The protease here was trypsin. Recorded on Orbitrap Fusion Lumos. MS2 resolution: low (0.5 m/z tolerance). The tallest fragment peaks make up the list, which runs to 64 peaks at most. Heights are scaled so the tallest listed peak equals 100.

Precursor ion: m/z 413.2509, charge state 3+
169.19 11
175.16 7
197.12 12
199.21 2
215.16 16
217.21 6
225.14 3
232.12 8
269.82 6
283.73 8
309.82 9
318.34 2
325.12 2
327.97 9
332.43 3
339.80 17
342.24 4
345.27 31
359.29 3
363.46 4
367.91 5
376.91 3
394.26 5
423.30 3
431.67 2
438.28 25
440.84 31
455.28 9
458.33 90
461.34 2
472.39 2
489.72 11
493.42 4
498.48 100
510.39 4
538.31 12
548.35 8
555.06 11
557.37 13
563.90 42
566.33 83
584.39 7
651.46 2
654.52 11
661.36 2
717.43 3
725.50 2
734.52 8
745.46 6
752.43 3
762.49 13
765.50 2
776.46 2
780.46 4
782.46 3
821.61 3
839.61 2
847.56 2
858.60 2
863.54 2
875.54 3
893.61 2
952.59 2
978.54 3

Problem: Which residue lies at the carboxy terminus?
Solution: That is arginine (R).

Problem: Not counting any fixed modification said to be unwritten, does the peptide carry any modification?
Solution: Negative.

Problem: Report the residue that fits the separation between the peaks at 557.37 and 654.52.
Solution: Peak-to-peak difference 97.15; matches proline (P), residue mass 97.05.

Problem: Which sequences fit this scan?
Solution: EIGRQPVLLGR (prob. 0.99)

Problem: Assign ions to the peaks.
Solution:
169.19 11 none
175.16 7 y1+
197.12 12 none
199.21 2 none
215.16 16 a2+ or y2-NH3+
217.21 6 none
225.14 3 b2-H2O+
232.12 8 y2+
269.82 6 none
283.73 8 b5-H2O++
309.82 9 none
318.34 2 none
325.12 2 none
327.97 9 y6++
332.43 3 none
339.80 17 none
342.24 4 none
345.27 31 y3+
359.29 3 none
363.46 4 none
367.91 5 none
376.91 3 none
394.26 5 none
423.30 3 none
431.67 2 none
438.28 25 b4-H2O+ or b8-H2O++
440.84 31 none
455.28 9 none
458.33 90 y4+
461.34 2 none
472.39 2 none
489.72 11 none
493.42 4 none
498.48 100 y9++
510.39 4 none
538.31 12 none
548.35 8 none
555.06 11 y10++
557.37 13 y5+
563.90 42 none
566.33 83 b5-H2O+
584.39 7 b5+
651.46 2 none
654.52 11 y6+
661.36 2 none
717.43 3 none
725.50 2 none
734.52 8 none
745.46 6 none
752.43 3 none
762.49 13 b7-H2O+
765.50 2 y7-NH3+
776.46 2 none
780.46 4 b7+
782.46 3 y7+
821.61 3 none
839.61 2 none
847.56 2 none
858.60 2 none
863.54 2 none
875.54 3 b8-H2O+
893.61 2 b8+
952.59 2 none
978.54 3 none